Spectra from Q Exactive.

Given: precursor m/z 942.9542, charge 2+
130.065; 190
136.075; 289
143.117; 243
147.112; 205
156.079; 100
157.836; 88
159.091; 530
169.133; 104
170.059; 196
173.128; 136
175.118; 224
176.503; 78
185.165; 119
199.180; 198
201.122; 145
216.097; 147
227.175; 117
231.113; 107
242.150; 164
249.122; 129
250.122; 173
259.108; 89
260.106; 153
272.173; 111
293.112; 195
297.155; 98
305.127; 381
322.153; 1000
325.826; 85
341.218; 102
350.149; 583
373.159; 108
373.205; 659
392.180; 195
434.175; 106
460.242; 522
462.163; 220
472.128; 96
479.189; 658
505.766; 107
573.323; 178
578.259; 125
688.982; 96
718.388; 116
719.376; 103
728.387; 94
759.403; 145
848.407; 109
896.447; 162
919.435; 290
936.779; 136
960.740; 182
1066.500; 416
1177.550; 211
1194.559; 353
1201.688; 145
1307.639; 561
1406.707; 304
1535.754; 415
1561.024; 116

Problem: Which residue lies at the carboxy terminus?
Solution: Lysine, symbol K.

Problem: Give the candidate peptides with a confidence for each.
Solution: WYEVLQFC[Carbamidomethyl]WLSPEK
ID confidence: secure

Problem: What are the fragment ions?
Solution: 147.112 = y1, 373.205 = y3, 460.242 = y4, 573.323 = y5, 759.403 = y6, 919.435 = y7, 1066.500 = y8, 1194.559 = y9, 1307.639 = y10, 1406.707 = y11, 1535.754 = y12, 350.149 = b2, 479.189 = b3, 578.259 = b4, 322.153 = a2, 173.128 = int(LS-CO), 201.122 = int(LS), 242.150 = int(LQ), 293.112 = int(YE), 341.218 = int(VLQ), 392.180 = int(YEV), 136.075 = immonium Y, 159.091 = immonium W

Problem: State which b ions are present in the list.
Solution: b2, b3 and b4.

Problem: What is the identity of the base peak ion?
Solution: The ion at m/z 322.153 is a2, corresponding to the first 2 residues (WY), charge 1+, minus CO.

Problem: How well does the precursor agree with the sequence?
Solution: Expected m/z 942.9531; deviation +1.2 ppm.